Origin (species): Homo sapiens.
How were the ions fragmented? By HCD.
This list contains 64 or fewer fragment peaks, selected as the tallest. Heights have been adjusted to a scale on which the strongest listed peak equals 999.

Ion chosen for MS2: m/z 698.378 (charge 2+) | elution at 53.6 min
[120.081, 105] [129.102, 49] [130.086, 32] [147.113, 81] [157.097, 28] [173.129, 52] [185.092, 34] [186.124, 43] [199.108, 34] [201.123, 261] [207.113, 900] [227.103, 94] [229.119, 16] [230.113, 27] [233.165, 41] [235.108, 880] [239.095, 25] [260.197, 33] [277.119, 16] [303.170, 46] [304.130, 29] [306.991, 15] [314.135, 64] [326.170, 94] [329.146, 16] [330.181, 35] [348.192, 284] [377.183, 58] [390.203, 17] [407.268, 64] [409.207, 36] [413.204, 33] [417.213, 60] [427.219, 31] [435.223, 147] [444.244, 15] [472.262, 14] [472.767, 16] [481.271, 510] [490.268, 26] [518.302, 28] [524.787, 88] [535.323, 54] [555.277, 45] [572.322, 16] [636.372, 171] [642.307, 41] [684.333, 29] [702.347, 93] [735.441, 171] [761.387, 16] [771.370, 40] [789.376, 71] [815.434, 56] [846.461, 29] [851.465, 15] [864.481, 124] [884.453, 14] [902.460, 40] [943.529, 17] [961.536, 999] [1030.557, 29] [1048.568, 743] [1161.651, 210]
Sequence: SFISPEVTQFIK
Confidence: 99%
Not ruled out: none
Modifications: none
Elemental formula: C66H102N14O19
Explained intensity: 91%
Protein: Sentrin-specific protease 8 (SENP8, Q96LD8)
Protein's organism: Homo sapiens
Stretches of unproven order: S1-F2
Fragment annotation:
[120.081, 105] [imm. F] [129.102, 49] [y_1-H2O+] [130.086, 32] [y_1-NH3+] [147.113, 81] [y_1+] [157.097, 28] [int(SP-CO)] [173.129, 52] [int(IS-CO)] [185.092, 34] [int(SP)] [186.124, 43] [none] [199.108, 34] [int(PE-CO)] [201.123, 261] [int(IS)] [207.113, 900] [a_2+] [227.103, 94] [int(PE)] [229.119, 16] [int(EV)] [230.113, 27] [int(TQ)] [233.165, 41] [none] [235.108, 880] [b_2+] [239.095, 25] [none] [260.197, 33] [y_2+] [277.119, 16] [none] [303.170, 46] [none] [304.130, 29] [none] [306.991, 15] [none] [314.135, 64] [int(SPE)] [326.170, 94] [int(PEV)] [329.146, 16] [none] [330.181, 35] [b_3-H2O+] [348.192, 284] [b_3+] [377.183, 58] [int(TQF)] [390.203, 17] [none] [407.268, 64] [y_3+] [409.207, 36] [none] [413.204, 33] [int(SPEV)] [417.213, 60] [b_4-H2O+] [427.219, 31] [int(ISPE)] [435.223, 147] [b_4+] [444.244, 15] [none] [472.262, 14] [y_8-H2O++] [472.767, 16] [y_8-H2O++ isotope] [481.271, 510] [y_8++] [490.268, 26] [int(TQFI)] [518.302, 28] [y_4-NH3+] [524.787, 88] [y_9++] [535.323, 54] [y_4+] [555.277, 45] [int(PEVTQ)] [572.322, 16] [y_10-H2O++] [636.372, 171] [y_5+] [642.307, 41] [none] [684.333, 29] [none] [702.347, 93] [int(PEVTQF)] [735.441, 171] [y_6+] [761.387, 16] [none] [771.370, 40] [none] [789.376, 71] [none] [815.434, 56] [none] [846.461, 29] [none] [851.465, 15] [none] [864.481, 124] [y_7+] [884.453, 14] [none] [902.460, 40] [none] [943.529, 17] [y_8-H2O+] [961.536, 999] [y_8+] [1030.557, 29] [y_9-H2O+] [1048.568, 743] [y_9+] [1161.651, 210] [y_10+]